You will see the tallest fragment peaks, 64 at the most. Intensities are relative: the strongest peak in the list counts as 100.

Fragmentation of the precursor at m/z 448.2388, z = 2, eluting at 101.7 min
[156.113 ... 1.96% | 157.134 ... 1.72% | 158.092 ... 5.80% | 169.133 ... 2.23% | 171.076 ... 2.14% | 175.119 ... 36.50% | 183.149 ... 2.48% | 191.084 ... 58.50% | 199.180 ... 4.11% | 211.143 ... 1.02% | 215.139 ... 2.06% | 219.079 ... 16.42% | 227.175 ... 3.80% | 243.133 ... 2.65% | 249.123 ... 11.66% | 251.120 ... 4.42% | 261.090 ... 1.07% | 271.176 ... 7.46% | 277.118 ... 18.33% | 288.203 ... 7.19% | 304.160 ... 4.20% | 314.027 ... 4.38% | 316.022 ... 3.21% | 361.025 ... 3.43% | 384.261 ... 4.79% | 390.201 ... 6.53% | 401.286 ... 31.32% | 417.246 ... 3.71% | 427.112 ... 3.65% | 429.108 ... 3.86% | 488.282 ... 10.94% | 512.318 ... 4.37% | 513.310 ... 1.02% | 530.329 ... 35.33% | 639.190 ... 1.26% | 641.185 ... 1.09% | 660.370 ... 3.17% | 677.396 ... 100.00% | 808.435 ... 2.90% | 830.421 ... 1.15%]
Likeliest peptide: SMFELLR
Estimated probability: 99%
Formula: C40H66N10O11S | Cleavages seen: 6 of 6 | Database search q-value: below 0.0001 | From protein: Pyruvate dehydrogenase complex repressor (pdhR, Q5LNH4) | Taxon: Ruegeria pomeroyi | Measured neutral mass: 894.463 Da
Marked peaks:
- 175.119: y1
- 288.203: y2
- 401.286: y3
- 530.329: y4
- 677.396: y5
- 808.435: y6
- 219.079: b2
- 158.092: y1-NH3
- 271.176: y2-NH3
- 384.261: y3-NH3
- 512.318: y4-H2O
- 660.370: y5-NH3
- 191.084: a2
- 199.180: int. LL-CO
- 215.139: int. EL-CO
- 227.175: int. LL
- 243.133: int. EL
- 249.123: int. FE-CO
- 277.118: int. FE
- 390.201: int. FEL

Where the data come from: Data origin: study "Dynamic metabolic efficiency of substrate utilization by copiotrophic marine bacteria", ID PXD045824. The study's record names Alteromonas macleodii and Ruegeria pomeroyi DSS-3. The sample was digested using trypsin. Run on Orbitrap Fusion.